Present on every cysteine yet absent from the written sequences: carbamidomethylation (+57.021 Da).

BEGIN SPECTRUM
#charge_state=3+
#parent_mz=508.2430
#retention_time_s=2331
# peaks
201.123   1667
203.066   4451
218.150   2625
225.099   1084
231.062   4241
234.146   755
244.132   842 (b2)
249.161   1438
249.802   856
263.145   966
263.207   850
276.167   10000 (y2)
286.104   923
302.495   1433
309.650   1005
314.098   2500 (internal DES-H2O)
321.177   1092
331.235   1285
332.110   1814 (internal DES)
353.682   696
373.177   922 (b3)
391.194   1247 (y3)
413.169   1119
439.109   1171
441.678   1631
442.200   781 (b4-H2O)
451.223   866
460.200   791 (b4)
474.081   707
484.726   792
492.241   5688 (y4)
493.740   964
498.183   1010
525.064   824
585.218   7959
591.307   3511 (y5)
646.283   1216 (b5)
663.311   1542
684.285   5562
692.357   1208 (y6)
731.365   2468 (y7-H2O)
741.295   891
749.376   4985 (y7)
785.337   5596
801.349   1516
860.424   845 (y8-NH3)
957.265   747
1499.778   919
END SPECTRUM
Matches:
  KDESWQGTVTDTR, 0.99
Calculated monoisotopic mass: 1521.7059 Da
Intensity explained: 40%
Bond coverage: 10 of 12
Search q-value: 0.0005
Protein: Calsyntenin-3 (CLSTN3, Q9BQT9)
Protein's organism: Homo sapiens
Precursor neutral mass: 1521.707 Da
Stretches of unproven order: K1-D2, T12-R13

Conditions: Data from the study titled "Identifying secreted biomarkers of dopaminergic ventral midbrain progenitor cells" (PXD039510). The sample under study is from Homo sapiens. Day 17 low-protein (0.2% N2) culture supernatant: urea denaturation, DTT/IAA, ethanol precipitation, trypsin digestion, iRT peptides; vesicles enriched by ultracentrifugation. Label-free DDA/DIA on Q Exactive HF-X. The sample: method: label-free LC-MS/MS, Q Exactive HF-X. Proteins were proteolysed with trypsin. Fragmentation by HCD.